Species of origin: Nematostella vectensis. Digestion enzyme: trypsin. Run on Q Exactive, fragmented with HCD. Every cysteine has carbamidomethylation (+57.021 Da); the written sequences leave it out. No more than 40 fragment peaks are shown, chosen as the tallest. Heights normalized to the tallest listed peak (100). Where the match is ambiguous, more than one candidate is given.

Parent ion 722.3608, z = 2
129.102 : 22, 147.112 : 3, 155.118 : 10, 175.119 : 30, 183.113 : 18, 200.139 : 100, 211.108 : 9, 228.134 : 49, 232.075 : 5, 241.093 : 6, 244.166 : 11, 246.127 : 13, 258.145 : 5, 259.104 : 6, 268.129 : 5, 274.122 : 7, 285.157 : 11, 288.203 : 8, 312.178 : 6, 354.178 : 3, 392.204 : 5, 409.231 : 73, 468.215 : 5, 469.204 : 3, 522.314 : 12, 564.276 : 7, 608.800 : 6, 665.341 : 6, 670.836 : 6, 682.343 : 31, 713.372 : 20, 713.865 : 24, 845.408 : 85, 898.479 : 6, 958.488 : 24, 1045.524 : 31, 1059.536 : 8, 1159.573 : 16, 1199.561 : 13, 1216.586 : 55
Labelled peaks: 175.12 [y(1)+] | 312.18 [y(2)+] | 409.23 [y(3)+] | 522.31 [y(4)+] | 682.34 [y(5)+] | 845.41 [y(6)+] | 958.49 [y(7)+] | 1045.52 [y(8)+] | 1159.57 [y(9)+] | 1216.59 [y(10)+] | 608.80 [y(10)++] | 665.34 [y(11)++] | 228.13 [b(2)+] | 285.16 [b(3)+] | 392.20 [y(3)-NH3+] | 1199.56 [y(10)-NH3+] | 211.11 [b(2)-NH3+] | 268.13 [b(3)-NH3+] | 468.22 [b(5)-H2O+] | 469.20 [b(5)-NH3+] | 200.14 [a(2)+] | 241.09 [int(GNS-H2O)] | 246.13 [int(CL-CO)] | 259.10 [int(GNS)] | 274.12 [int(CL)]
Ranked matches:
1. NLGNSIYCLPHR: 99%
Mods: only the fixed ones
Calculated mass: 1442.7089 Da
Share of listed intensity explained: 79%
Cleavages seen: 11 of 11
Organism: Nematostella vectensis
Precursor neutral mass: 1442.707 Da
Residues the ladder does not order: none